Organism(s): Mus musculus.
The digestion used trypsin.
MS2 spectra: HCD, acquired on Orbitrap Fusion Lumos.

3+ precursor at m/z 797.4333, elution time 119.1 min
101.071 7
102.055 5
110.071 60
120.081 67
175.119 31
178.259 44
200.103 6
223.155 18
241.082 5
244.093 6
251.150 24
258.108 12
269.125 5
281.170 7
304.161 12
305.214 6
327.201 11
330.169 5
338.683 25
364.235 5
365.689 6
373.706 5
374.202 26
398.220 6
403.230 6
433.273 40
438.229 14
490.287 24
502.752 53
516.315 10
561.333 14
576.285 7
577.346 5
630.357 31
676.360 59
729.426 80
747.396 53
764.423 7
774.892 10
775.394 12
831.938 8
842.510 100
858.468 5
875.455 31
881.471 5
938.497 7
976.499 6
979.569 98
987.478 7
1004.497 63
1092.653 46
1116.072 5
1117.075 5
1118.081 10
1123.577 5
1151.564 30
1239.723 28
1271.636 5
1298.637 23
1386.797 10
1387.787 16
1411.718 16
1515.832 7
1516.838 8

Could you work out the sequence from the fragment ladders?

Given a precursor m/z of 797.4333 and a charge of 3+, the neutral mass equals 2389.278 Da.

y series, C-terminal end first, starting from the mass of water plus a proton (19.018):
y1 175.119: +156.101 = R
y2 304.161: +129.042 = E
y3 403.230: +99.069 = V
y4 516.315: +113.085 = L/I
y5 630.357: +114.042 = N
y6 729.426: +99.069 = V
y7 842.510: +113.084 = L/I
y8 979.569: +137.059 = H
y9 1092.653: +113.084 = L/I
y10 1239.723: +147.070 = F
y11 1386.797: +147.074 = F
y12 1515.832: +129.035 = E
Interval from the last y ion to the full peptide (MH+): 874.45 = a gap of unknown composition

b ions, from the N-terminus, starting at a proton (1.007):
b1 433.273: +432.266 = Q with the terminal +304.21
b2 561.333: +128.060 = Q
b3 676.360: +115.027 = D
b4 747.396: +71.036 = A
b5 875.455: +128.059 = Q
b6 1004.497: +129.042 = E
b7 1151.564: +147.067 = F
b8 1298.637: +147.073 = F
b9 1411.718: +113.081 = L/I

Sequence matched: (tmtpro)-QQDAQEFFLHLVNLVER (theoretical mass 2389.271 Da). Caveat: nothing in these steps tells L from I.

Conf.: very strong
Fragment ions:
- imm Q, 101.07
- imm E, 102.06
- imm H, 110.07
- imm F, 120.08
- y1, 175.12
- AQ internal, 200.10
- LH-CO internal, 223.16
- QD internal, 244.09
- LH internal, 251.15
- QE internal, 258.11
- y2, 304.16
- whole tag, 305.21
- LVN internal, 327.20
- LHL internal, 364.24
- FLH internal, 398.22
- y3, 403.23
- b1, 433.27
- y8++, 490.29
- y4, 516.32
- b2, 561.33
- y5, 630.36
- b3, 676.36
- y6, 729.43
- b4, 747.40
- b10++, 774.89
- b10++ isotope, 775.39
- y7, 842.51
- b5, 875.46
- a6, 976.50
- y8, 979.57
- b6-NH3, 987.48
- b6, 1004.50
- y9, 1092.65
- a7, 1123.58
- b7, 1151.56
- y10, 1239.72
- b8, 1298.64
- y11, 1386.80
- b9, 1411.72
- y12, 1515.83
- y12 isotope, 1516.84